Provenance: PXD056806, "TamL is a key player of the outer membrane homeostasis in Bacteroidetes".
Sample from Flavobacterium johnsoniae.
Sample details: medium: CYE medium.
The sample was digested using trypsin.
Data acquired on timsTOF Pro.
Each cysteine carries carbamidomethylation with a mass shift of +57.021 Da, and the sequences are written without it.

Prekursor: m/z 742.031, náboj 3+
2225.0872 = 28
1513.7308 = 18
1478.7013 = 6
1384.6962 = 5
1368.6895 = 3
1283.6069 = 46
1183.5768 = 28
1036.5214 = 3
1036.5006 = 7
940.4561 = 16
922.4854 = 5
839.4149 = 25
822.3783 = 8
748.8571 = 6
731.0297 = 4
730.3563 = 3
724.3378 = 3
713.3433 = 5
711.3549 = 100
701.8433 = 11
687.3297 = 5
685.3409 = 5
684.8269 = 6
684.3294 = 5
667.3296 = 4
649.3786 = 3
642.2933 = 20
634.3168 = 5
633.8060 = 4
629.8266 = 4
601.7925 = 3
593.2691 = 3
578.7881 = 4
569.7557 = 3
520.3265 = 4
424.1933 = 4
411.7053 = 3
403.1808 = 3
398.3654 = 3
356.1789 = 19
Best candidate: GLIVHQGTDDFTTQPT(-h2o)GNAGGR (prob. 0.35) / another sequence or form (prob. 0.65)
Peaks accounted for: 711.3549 = y8, 356.1789 = y8^2+, 839.4149 = y9, 940.4561 = y10, 520.3265 = b5, 1036.5006 = b10, 1183.5768 = b11, 1513.7308 = b14, 822.3783 = y9-NH3, 633.8060 = b12-H2O^2+, 684.3294 = b13-H2O^2+, 684.8269 = b13-NH3^2+, 748.8571 = b14-NH3^2+, 424.1933 = internal HQGT